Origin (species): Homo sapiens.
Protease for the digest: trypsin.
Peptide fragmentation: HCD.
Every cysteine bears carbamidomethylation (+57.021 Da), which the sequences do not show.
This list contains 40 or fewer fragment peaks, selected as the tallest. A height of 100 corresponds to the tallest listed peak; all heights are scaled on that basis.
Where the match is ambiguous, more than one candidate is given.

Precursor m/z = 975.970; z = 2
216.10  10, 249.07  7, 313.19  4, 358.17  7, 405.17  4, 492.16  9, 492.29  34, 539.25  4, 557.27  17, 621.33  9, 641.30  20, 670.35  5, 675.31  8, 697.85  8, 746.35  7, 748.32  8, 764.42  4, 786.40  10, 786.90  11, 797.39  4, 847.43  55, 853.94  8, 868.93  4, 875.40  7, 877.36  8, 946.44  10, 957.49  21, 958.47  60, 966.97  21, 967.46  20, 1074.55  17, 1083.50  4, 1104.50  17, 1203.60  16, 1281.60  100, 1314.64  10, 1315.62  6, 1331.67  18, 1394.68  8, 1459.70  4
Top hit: EDIAQIPTHAEAGEQEGR, probability 90%
Modified residues: none; Molecular formula: C80H127N25O32; Theoretical neutral mass: 1949.9079 Da; Bonds covered: 9 of 17; Neutral mass: 1949.925 Da
Peak identities: 1281.60: y12, 966.97: precursor-H2O++, 641.30: y12++, 967.46: precursor-NH3++, 557.27: b5, 946.44: y9, 1394.68: y13, 853.94: y16++, 675.31: y6, 697.85: y13++, 358.17: b3, 746.35: y7, 875.40: y8, 1315.62: b13-H2O, 670.35: b6, 313.19: internal-IAQ, 797.39: y15++, 539.25: b5-H2O, 1083.50: y10